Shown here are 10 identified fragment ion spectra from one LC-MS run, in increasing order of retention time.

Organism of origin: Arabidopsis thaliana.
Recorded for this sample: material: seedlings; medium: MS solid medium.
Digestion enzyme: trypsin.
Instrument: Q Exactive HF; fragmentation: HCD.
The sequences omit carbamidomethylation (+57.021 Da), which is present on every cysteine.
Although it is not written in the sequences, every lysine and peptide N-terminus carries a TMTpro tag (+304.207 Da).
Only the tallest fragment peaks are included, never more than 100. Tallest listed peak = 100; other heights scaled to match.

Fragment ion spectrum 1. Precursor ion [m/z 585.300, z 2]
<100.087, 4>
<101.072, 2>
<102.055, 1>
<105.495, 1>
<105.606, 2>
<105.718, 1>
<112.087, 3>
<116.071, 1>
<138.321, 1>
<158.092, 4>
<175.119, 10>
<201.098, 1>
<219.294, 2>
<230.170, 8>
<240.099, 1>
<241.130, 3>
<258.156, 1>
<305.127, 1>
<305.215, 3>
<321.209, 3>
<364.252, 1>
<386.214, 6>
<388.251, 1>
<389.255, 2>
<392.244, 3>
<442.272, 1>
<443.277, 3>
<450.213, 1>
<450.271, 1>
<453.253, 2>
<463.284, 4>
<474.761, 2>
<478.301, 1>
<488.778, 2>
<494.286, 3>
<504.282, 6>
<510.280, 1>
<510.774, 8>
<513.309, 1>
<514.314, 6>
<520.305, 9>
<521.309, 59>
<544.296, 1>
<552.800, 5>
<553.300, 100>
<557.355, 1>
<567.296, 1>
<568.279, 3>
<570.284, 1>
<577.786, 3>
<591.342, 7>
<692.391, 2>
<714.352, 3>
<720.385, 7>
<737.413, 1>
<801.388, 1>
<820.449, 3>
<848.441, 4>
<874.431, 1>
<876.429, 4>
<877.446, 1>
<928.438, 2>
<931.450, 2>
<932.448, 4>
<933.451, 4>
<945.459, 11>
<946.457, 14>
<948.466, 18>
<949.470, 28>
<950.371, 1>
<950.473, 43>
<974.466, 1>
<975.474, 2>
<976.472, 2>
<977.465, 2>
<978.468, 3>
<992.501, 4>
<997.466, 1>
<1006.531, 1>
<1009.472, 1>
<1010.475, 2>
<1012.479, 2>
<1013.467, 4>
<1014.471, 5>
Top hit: SAQEQM(+15.99)R (90%)
Modifications: oxidation on M6
Chemical formula: C40[13C]7H81N13[15N]2O17S
Matched intensity: 35%
Bonds covered: 6 of 6
Protein: ER membrane protein complex subunit 7 homolog (At4g32130, Q8VY97)
Residues: 181-187
Stretches of unproven order: none
Interpreted peaks:
- precursor-CH4SO^2, 553.300
- y1, 175.119
- b4, 720.385
- b3, 591.342
- y3-CH4SO, 386.214
- b2, 463.284
- b5, 848.441
- y1-NH3, 158.092
- intact tag, 305.215
- b1, 392.244
- a5, 820.449
- imm R-NH3, 112.087
- y6-CH4SO, 714.352
- imm Q, 101.072
- b6-H2O, 977.465
- a4, 692.391
- y2-NH3, 305.127
- imm E, 102.055
- y3, 450.213
- a1, 364.252
- y2-CH4SO, 258.156

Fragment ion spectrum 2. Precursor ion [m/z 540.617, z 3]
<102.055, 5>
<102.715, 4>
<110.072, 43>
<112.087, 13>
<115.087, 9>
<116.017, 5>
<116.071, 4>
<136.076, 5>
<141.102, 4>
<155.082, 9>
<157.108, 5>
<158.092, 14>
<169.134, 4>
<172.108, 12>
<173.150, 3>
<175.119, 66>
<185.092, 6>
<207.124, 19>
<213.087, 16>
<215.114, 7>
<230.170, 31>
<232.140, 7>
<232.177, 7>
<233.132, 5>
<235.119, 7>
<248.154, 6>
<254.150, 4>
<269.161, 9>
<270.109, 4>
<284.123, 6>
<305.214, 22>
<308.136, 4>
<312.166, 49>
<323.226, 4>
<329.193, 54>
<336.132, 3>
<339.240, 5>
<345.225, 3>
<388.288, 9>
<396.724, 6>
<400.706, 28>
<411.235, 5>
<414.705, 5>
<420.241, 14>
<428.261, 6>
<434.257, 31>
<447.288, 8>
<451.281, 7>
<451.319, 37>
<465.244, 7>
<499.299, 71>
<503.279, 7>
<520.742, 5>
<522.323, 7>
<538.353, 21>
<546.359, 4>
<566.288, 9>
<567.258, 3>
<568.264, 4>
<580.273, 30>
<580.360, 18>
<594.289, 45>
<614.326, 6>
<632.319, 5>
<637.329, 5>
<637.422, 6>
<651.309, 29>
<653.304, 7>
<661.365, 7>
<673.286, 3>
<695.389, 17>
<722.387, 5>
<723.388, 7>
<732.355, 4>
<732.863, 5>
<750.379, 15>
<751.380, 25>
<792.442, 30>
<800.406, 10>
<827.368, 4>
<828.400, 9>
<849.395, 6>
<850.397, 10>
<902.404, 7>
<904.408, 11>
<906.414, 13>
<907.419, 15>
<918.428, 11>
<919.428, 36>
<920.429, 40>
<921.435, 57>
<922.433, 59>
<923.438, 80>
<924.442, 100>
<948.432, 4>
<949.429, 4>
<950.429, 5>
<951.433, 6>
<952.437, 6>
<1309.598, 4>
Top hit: ECPHPDEK (99%)
Modifications: only the fixed ones
Chemical formula: C57[13C]14H112N14[15N]4O22S
Matched intensity: 19%
Bonds covered: 6 of 7
Stretches of unproven order: P3-H4
Interpreted peaks:
- b2, 594.289
- imm H, 110.072
- y1, 451.319
- b1, 434.257
- y4, 792.442
- intact tag, 305.214
- y2, 580.360
- y3, 695.389
- a4, 800.406
- b4, 828.400
- a2, 566.288
- y4^2, 396.724
- imm E, 102.055
- b4^2, 414.705
- b6^2, 520.742
Probable second peptide in the scan: CDAVPGR (2+), giving y1 175.119, y2 232.140, y3 329.193, y4 428.261, y5 499.299, b2 580.273, y6 614.326, b3 651.309, b4 750.379

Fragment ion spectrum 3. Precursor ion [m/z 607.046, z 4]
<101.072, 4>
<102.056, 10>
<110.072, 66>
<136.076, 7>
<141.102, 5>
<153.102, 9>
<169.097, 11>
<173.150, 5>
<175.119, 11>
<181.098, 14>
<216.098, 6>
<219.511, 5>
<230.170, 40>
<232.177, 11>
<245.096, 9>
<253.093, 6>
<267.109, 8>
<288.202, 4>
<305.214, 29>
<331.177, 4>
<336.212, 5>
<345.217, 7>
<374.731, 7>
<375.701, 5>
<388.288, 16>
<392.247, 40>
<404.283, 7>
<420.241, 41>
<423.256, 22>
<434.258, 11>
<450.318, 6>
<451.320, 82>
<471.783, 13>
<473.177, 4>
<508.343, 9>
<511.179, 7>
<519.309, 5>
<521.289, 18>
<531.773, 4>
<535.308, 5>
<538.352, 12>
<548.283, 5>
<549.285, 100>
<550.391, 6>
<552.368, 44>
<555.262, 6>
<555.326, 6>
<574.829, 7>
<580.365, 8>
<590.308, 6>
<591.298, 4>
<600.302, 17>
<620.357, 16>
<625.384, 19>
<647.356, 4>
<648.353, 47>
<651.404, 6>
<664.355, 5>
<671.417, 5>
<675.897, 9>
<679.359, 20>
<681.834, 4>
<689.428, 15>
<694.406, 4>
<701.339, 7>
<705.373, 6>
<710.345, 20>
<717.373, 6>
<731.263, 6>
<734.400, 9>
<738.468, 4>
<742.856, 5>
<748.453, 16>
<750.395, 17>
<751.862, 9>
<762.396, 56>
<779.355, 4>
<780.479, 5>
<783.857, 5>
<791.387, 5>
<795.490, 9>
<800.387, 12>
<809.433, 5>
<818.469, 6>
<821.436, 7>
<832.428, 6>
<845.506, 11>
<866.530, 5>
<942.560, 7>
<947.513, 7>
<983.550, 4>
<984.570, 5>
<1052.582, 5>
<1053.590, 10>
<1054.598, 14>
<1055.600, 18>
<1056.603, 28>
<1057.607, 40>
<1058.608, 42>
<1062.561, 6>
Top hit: DEVNPM(+15.99)GYHDEEHTK (99%)
Modifications: oxidation on M6
Chemical formula: C91[13C]14H159N23[15N]4O36S
Matched intensity: 52%
Bonds covered: 14 of 14
Stretches of unproven order: none
Interpreted peaks:
- b2, 549.285
- y1, 451.320
- imm H, 110.072
- b4, 762.396
- b3, 648.353
- y2, 552.368
- b1, 420.241
- a1, 392.247
- intact tag, 305.214
- y9^2, 710.345
- a2, 521.289
- y7^2, 600.302
- a3, 620.357
- y3, 689.428
- imm E, 102.056
- a4, 734.400
- PM(+15.99) internal, 245.096
- y10-CH4SO^2, 751.862
- EH internal, 267.109
- y3^2, 345.217
- imm Y, 136.076
- y9-H2O^2, 701.339
- y5, 947.513
- HDEE internal, 511.179
- HD internal, 253.093
- y11^3, 555.262
- y4, 818.469
- y3-H2O^2, 336.212
- y10^2, 783.857
- y3-H2O, 671.417
- y7-H2O^2, 591.298
- y8^2, 681.834
- y6^2, 531.773
- GYHD internal, 473.177

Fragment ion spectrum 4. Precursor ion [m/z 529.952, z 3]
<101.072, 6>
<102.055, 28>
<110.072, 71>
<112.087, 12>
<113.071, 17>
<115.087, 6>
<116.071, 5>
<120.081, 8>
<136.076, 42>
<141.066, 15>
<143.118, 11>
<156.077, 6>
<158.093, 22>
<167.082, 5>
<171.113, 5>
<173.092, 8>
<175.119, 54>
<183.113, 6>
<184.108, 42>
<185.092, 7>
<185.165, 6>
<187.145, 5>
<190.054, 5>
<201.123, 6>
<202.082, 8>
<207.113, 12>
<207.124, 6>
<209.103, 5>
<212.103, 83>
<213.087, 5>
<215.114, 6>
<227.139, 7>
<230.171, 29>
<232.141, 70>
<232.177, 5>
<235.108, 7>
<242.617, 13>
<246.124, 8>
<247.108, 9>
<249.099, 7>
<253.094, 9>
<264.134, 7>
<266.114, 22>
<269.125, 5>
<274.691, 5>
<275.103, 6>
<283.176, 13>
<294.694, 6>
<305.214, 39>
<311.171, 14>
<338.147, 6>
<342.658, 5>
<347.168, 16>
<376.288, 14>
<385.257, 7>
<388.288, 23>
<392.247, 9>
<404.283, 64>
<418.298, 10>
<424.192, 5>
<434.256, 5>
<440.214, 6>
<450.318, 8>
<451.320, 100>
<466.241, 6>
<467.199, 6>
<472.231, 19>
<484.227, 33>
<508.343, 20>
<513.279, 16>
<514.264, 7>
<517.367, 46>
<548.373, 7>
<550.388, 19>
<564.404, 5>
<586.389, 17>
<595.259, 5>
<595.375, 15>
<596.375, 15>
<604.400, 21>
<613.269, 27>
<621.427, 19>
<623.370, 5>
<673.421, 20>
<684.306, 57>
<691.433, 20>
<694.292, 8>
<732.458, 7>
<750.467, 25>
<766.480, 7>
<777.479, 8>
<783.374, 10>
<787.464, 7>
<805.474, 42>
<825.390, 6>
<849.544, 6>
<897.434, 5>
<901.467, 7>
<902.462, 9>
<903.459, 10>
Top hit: VLSSNVAEHDGR (99%)
Modifications: only the fixed ones
Chemical formula: C60[13C]7H111N19[15N]2O23
Matched intensity: 45%
Bonds covered: 11 of 11
Stretches of unproven order: none
Interpreted peaks:
- imm H, 110.072
- y2, 232.141
- b1, 404.283
- y6, 684.306
- y1, 175.119
- b2, 517.367
- b5, 805.474
- intact tag, 305.214
- y4, 484.227
- imm E, 102.055
- y5, 613.269
- y1-NH3, 158.093
- b3, 604.400
- b4, 691.433
- b4-H2O, 673.421
- b3-H2O, 586.389
- y3, 347.168
- a1, 376.288
- y4^2, 242.617
- imm R-NH3, 112.087
- y7, 783.374
- a5, 777.479
- b5-H2O, 787.464
- AEH internal, 338.147
- y4-NH3, 467.199
- y2-NH3, 215.114
- y6^2, 342.658
- y5-H2O, 595.259

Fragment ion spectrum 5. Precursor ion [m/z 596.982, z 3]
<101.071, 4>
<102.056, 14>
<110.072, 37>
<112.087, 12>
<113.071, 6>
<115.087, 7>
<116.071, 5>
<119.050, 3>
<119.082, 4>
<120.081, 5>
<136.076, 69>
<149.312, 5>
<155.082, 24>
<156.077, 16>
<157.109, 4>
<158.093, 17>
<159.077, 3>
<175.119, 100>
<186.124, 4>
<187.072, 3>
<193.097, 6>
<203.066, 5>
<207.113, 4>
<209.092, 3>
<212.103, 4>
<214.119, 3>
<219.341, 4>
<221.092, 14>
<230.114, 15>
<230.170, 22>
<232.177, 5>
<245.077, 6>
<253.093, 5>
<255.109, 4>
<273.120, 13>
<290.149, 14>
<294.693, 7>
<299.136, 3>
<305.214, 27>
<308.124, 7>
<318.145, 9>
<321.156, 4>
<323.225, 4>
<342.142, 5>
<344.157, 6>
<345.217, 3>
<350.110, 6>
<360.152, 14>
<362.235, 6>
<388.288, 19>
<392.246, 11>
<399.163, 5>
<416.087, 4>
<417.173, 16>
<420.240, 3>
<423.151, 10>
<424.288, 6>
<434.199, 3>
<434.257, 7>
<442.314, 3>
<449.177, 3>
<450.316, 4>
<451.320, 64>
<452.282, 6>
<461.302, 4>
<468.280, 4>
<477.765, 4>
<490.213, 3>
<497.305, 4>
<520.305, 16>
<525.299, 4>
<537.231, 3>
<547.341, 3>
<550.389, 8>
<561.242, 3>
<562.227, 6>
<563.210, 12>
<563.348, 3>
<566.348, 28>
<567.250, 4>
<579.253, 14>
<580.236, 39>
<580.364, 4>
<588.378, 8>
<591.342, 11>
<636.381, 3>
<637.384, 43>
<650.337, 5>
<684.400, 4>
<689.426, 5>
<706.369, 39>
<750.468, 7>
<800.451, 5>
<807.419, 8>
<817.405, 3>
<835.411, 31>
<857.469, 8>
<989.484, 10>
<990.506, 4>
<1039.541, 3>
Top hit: SQADEPGYADK (99%)
Modifications: only the fixed ones
Chemical formula: C65[13C]14H123N15[15N]4O27
Matched intensity: 37%
Bonds covered: 10 of 10
Stretches of unproven order: none
Interpreted peaks:
- imm Y, 136.076
- y1, 451.320
- y3, 637.384
- b4, 706.369
- b5, 835.411
- y2, 566.348
- intact tag, 305.214
- b2, 520.305
- imm E, 102.056
- b1, 392.246
- b3, 591.342
- b7, 989.484
- PGY internal, 318.145
- a5, 807.419
- y5, 857.469
- y4, 800.451
- imm Q, 101.071
- y6^2, 477.765
- a3, 563.348
- b5-H2O, 817.405

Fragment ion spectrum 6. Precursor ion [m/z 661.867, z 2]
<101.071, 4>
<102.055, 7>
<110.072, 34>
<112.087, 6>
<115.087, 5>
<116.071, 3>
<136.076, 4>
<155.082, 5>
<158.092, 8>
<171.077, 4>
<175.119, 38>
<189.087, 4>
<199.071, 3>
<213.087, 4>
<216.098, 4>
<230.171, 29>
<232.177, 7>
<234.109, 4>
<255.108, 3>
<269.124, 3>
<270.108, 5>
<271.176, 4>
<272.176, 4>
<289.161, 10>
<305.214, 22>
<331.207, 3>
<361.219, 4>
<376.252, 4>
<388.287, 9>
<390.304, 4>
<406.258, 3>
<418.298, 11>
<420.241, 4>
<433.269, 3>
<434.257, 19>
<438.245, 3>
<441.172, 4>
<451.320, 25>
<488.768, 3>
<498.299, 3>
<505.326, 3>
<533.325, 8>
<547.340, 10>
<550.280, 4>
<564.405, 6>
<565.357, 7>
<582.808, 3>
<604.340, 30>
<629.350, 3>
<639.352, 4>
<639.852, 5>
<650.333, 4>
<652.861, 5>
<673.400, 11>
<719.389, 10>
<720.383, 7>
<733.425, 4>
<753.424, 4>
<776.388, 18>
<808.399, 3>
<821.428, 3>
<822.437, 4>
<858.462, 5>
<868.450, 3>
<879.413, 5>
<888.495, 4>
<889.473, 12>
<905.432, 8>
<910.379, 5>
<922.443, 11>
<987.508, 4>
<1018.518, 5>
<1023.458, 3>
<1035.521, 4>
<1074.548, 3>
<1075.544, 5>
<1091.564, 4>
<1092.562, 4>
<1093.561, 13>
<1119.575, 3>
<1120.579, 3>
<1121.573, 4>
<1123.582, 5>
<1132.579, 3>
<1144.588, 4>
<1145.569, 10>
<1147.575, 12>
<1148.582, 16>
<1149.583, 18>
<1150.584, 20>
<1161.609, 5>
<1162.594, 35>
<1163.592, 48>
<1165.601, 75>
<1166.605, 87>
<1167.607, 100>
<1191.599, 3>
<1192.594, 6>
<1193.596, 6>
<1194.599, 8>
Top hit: ESEGTNLIR (90%)
Modifications: only the fixed ones
Chemical formula: C49[13C]7H96N14[15N]2O20
Matched intensity: 15%
Bonds covered: 6 of 8
Stretches of unproven order: S2-E3, G4-T5
Interpreted peaks:
- y1, 175.119
- intact tag, 305.214
- b1, 434.257
- y8, 889.473
- b6, 922.443
- y6, 673.400
- y1-NH3, 158.092
- imm E, 102.055
- imm R-NH3, 112.087
- precursor-H2O^2, 652.861
- b3, 650.333
- b7, 1035.521
- y2-NH3, 271.176
- a1, 406.258
- y4-NH3, 498.299
- b5, 808.399

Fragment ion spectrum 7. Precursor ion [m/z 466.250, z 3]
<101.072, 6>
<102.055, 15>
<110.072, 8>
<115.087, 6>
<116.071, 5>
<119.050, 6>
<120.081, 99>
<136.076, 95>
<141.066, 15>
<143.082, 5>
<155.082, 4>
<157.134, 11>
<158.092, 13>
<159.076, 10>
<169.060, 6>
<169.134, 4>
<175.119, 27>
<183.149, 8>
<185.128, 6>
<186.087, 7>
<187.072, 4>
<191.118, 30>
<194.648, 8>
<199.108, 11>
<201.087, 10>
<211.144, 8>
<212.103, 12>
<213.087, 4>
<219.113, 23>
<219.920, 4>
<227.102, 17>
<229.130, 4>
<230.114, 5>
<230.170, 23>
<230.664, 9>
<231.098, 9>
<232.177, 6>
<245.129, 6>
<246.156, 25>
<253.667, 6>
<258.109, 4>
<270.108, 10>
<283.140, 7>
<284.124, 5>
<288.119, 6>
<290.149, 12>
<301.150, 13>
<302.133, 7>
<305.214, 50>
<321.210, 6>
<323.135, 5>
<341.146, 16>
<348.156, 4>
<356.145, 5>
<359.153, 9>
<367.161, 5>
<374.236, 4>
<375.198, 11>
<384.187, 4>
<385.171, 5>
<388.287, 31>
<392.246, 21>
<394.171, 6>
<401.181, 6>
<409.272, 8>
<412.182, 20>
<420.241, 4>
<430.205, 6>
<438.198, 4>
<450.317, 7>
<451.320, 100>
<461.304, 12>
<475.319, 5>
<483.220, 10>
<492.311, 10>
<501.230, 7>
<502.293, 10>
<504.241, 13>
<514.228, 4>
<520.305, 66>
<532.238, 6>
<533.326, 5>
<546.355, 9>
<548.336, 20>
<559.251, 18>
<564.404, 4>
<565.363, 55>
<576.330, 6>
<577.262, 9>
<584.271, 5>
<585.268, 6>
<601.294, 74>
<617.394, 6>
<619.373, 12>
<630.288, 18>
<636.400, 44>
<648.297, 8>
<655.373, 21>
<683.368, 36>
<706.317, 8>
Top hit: SQYIPEEAR (99%)
Modifications: only the fixed ones
Chemical formula: C55[13C]7H98N14[15N]2O20
Matched intensity: 35%
Bonds covered: 8 of 8
Stretches of unproven order: none
Interpreted peaks:
- imm Y, 136.076
- y5, 601.294
- b2, 520.305
- intact tag, 305.214
- b3, 683.368
- y1, 175.119
- y2, 246.156
- a3, 655.373
- b1, 392.246
- imm E, 102.055
- y1-NH3, 158.092
- y4, 504.241
- y5^2, 301.150
- y3, 375.198
- b2-H2O, 502.293
- a2, 492.311
- imm Q, 101.072
- PEE internal, 356.145
- y5-NH3, 584.271
- y2-NH3, 229.130

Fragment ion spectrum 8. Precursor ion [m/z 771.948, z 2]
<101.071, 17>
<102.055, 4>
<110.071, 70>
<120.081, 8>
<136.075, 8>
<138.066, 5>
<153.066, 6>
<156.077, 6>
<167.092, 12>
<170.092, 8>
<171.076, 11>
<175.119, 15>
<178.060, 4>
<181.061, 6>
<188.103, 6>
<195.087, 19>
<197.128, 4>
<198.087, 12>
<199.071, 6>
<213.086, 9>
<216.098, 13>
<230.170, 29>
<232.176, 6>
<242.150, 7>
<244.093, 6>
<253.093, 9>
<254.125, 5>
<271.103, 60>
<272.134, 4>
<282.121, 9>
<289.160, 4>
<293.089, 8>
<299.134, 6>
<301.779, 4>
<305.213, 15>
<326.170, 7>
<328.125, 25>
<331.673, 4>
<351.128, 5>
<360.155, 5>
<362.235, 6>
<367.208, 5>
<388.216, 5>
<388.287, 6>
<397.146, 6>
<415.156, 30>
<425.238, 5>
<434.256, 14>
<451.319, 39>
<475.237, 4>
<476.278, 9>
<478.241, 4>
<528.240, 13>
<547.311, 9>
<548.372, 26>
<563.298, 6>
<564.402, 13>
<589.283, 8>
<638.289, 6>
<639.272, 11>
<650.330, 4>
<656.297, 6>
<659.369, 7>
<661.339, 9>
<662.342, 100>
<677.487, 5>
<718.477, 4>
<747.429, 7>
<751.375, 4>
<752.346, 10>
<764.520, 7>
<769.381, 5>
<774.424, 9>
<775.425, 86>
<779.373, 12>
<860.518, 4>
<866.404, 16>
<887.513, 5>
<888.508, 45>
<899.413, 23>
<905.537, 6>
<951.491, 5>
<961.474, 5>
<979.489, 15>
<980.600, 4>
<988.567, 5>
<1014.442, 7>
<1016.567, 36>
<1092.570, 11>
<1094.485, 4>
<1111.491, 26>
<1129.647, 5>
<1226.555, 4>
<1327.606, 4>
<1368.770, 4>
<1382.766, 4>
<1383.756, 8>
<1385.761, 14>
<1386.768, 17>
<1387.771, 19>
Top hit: EESESLLK (90%)
Modifications: only the fixed ones
Chemical formula: C55[13C]14H117N11[15N]4O23
Matched intensity: 14%
Bonds covered: 7 of 7
Stretches of unproven order: none
Interpreted peaks:
- y1, 451.319
- b5, 866.404
- b6, 979.489
- intact tag, 305.213
- b1, 434.256
- y2, 564.402
- b4, 779.373
- b7, 1092.570
- y4, 764.520
- b2, 563.298
- y3, 677.487
- b6-H2O, 961.474
- a6, 951.491
- b3, 650.330
- imm E, 102.055
- a4, 751.375
- y6, 980.600

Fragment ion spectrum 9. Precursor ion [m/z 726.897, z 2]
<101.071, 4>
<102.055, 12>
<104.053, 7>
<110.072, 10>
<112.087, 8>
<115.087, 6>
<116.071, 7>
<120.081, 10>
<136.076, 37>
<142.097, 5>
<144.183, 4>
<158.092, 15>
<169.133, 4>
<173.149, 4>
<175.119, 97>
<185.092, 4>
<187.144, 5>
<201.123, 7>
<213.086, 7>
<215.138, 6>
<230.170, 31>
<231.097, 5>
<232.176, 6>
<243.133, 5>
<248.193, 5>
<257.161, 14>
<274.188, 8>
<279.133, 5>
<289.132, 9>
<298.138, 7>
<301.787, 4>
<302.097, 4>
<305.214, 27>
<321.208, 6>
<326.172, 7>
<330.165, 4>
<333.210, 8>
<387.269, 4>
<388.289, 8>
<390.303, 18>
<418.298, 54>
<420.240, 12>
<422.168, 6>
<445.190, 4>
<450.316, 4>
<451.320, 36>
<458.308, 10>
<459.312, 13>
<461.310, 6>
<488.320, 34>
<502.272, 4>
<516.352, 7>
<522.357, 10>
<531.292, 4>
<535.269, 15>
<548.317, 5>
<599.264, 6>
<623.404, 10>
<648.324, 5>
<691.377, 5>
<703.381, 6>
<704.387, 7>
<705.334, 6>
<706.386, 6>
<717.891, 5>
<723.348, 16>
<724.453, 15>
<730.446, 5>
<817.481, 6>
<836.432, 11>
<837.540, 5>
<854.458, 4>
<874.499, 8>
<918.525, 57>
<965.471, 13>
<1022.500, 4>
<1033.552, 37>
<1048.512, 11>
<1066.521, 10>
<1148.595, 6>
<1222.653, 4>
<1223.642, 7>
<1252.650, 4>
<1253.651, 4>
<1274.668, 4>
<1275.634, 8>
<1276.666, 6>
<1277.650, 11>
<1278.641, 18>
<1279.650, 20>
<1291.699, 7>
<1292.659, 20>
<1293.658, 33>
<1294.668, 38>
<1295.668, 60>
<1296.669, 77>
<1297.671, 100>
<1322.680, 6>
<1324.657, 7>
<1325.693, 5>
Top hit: DDTSLETIVR (99%)
Modifications: only the fixed ones
Chemical formula: C55[13C]7H106N14[15N]2O23
Matched intensity: 31%
Bonds covered: 9 of 9
Protein: Glycylpeptide N-tetradecanoyltransferase 1 (NMT1, Q9LTR9)
Residues: 27-36
Stretches of unproven order: none
Interpreted peaks:
- y1, 175.119
- y8, 918.525
- y9, 1033.552
- y4, 488.320
- intact tag, 305.214
- b4, 723.348
- b2, 535.269
- y1-NH3, 158.092
- y2-NH3, 257.161
- b6, 965.471
- imm E, 102.055
- b1, 420.240
- b7-H2O, 1048.512
- b5, 836.432
- b7, 1066.521
- y2, 274.188
- imm R-NH3, 112.087
- y7, 817.481
- b4-H2O, 705.334
- y6, 730.446
- precursor-H2O^2, 717.891
- y3, 387.269
- SLE internal, 330.165

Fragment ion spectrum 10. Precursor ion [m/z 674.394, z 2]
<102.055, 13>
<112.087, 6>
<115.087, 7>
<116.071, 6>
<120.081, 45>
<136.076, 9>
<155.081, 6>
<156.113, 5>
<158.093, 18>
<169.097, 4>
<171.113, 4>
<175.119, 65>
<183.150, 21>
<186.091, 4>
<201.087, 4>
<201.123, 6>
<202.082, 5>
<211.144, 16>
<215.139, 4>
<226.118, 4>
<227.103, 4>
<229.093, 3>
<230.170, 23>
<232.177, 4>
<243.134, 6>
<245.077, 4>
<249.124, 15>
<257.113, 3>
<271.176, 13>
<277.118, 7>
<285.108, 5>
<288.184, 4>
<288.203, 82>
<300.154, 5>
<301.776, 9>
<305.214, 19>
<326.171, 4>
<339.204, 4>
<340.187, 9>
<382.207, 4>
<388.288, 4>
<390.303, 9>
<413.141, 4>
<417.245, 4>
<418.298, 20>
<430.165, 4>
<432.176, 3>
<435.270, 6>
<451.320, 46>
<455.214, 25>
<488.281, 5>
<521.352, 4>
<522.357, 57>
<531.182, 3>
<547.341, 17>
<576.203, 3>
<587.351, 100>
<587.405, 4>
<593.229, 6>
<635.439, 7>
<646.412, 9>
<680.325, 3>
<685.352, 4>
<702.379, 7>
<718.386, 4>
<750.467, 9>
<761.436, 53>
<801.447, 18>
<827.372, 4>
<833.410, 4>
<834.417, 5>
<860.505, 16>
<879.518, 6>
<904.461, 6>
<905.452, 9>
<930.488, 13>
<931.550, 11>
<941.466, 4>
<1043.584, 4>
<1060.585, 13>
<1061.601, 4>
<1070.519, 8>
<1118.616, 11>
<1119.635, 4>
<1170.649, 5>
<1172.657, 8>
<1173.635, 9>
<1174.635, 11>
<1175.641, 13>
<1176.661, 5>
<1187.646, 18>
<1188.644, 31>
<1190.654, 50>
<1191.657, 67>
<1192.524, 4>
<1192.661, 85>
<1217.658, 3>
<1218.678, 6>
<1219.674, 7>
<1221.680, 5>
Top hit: LEVDVAELR (99%)
Modifications: only the fixed ones
Chemical formula: C53[13C]7H103N13[15N]2O19
Matched intensity: 38%
Bonds covered: 8 of 8
Stretches of unproven order: none
Interpreted peaks:
- y5, 587.351
- y2, 288.203
- y1, 175.119
- b4, 761.436
- b1, 418.298
- intact tag, 305.214
- y7, 801.447
- y1-NH3, 158.093
- b2, 547.341
- b5, 860.505
- imm E, 102.055
- y8, 930.488
- b7, 1060.585
- y2-NH3, 271.176
- b6, 931.550
- b3, 646.412
- a1, 390.303
- y6, 702.379
- imm R-NH3, 112.087
- VAE internal, 300.154
- y4, 488.281
- y6-NH3, 685.352
- y3, 417.245